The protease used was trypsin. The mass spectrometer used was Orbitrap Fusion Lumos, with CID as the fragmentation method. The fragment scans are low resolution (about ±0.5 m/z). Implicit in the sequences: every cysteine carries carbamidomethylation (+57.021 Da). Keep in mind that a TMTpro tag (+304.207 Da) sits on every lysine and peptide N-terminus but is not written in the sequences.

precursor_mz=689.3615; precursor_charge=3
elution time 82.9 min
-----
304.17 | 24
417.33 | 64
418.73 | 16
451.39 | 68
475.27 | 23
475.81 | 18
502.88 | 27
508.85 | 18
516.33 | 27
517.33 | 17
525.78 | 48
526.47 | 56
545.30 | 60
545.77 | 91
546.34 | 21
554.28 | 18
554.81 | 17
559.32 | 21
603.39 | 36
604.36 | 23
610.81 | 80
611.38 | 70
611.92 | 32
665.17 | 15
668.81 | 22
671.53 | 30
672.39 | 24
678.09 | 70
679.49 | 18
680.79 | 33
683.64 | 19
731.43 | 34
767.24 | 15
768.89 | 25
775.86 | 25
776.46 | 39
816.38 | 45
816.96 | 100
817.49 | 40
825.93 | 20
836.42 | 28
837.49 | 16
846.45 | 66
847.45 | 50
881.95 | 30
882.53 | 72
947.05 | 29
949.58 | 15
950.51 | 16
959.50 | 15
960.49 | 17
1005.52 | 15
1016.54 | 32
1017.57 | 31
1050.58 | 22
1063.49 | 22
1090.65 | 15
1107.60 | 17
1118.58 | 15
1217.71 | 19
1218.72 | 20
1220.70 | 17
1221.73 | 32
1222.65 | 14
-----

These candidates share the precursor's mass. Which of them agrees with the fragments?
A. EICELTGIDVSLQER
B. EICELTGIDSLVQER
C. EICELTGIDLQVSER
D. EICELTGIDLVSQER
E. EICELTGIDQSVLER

E, that is, EICELTGIDQSVLER.

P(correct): 0.99
Ion assignments: 304.17 y(2)+, 417.33 y(3)+, 516.33 y(4)+, 603.39 y(5)+, 731.43 y(6)+, 846.45 y(7)+, 959.50 y(8)+, 1016.54 y(9)+, 508.85 y(9)++, 559.32 y(10)++, 680.79 y(12)++, 816.96 y(14)++, 836.42 b(4)+, 949.58 b(5)+, 1050.58 b(6)+, 1107.60 b(7)+, 554.28 b(7)++, 1220.70 b(8)+, 610.81 b(8)++, 775.86 b(11)++, 881.95 b(13)++, 671.53 y(12)-H2O++, 545.30 b(7)-H2O++, 679.49 a(3)+, 683.64 parent-H2O+++, 837.49 b(4)+ isotope